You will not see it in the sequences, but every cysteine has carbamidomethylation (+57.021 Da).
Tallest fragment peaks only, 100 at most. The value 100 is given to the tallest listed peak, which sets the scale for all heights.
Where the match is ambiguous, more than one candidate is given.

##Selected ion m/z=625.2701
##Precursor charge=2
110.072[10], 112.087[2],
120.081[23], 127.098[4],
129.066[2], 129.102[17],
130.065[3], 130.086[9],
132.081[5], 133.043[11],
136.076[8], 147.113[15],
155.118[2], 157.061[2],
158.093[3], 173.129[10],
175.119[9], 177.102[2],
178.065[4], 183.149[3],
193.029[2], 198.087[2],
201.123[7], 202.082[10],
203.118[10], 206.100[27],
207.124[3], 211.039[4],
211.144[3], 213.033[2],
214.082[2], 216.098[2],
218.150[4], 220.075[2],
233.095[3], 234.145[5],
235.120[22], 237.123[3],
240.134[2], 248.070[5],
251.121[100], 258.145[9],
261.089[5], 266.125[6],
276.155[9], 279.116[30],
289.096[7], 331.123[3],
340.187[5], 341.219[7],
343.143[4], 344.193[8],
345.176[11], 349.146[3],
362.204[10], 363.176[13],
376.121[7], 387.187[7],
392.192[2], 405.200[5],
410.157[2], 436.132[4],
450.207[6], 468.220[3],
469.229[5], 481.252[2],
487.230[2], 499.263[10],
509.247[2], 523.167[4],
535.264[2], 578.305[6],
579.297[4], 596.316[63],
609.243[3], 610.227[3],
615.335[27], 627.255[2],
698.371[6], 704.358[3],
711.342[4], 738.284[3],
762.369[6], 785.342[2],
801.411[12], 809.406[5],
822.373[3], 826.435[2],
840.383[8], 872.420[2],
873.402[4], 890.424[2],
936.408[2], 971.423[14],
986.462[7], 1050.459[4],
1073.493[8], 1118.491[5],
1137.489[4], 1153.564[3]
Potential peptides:
#1 MFMEDPHQSK [almost certain, 99%]
Mods: none | Molecular formula: C53H80N14O17S2 | Monoisotopic mass: 1248.5267 Da | Error: -0.9 ppm | Cleavages seen: 9 of 9 | Measured neutral mass: 1248.526 Da
Peak assignments: Imm-H (110.072) | Imm-F (120.081) | y1-H2O (129.102) | y1-NH3 (130.086) | y1 (147.113) | int. QS-H2O (198.087) | int. PH-CO (207.124) | int. QS (216.098) | int. ME-CO (233.095) | y2 (234.145) | int. PH (235.120) | a2 (251.121) | int. ME (261.089) | int. HQ (266.125) | b2 (279.116) | y3-H2O (344.193) | y3-NH3 (345.176) | y3 (362.204) | int. PHQ (363.176) | b3 (410.157) | int. PHQS (450.207) | y4-H2O (481.252) | y4 (499.263) | y5-H2O (578.305) | y5 (596.316) | y6 (711.342) | y7-H2O (822.373) | y7 (840.383) | y8 (971.423) | y9 (1118.491)

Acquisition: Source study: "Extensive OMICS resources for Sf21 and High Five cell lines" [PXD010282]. Organisms in this study: Spodoptera frugiperda and Trichoplusia ni. Conditions of this sample: strain: Sf21; material: cells; extract: tryptic peptides, high pH reversed-phase prefractionated; method: MaxQuant Andromeda peak list, HCD FTMS. The proteins were cleaved with trypsin. Where isotope peaks gave a fragment's charge, it was converted to its singly charged m/z.